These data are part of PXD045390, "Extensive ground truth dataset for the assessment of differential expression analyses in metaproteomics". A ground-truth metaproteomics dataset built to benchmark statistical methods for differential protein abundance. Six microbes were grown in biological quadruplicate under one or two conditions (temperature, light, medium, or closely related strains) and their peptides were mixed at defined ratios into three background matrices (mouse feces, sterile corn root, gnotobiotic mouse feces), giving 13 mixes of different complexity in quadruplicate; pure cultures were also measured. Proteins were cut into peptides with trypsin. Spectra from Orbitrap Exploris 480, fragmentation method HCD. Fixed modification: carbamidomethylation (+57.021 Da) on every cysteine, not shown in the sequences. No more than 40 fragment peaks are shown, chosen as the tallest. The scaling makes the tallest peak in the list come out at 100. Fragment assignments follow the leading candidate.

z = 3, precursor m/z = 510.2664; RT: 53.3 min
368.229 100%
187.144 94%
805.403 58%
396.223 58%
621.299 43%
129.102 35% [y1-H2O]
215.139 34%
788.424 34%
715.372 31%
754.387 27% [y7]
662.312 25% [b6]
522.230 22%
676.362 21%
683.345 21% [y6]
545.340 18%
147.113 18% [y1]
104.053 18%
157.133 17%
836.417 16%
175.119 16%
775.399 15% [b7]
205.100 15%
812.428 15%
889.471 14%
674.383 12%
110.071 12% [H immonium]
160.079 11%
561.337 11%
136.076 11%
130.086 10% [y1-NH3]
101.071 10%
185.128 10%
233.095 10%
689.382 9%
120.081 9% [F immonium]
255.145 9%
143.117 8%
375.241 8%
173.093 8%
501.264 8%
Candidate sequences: {"KGFEEALAGHDNLK": "90%"}
Modifications: none | Calculated monoisotopic mass: 1527.7682 Da | Measured neutral mass: 1527.777 Da
Probable second peptide in the scan: RSYDVPPPGGESLR, charge 3, m/z 510.59; its peaks: y1 175.119, b4 522.230, b5 621.299, y7 715.372, y8 812.428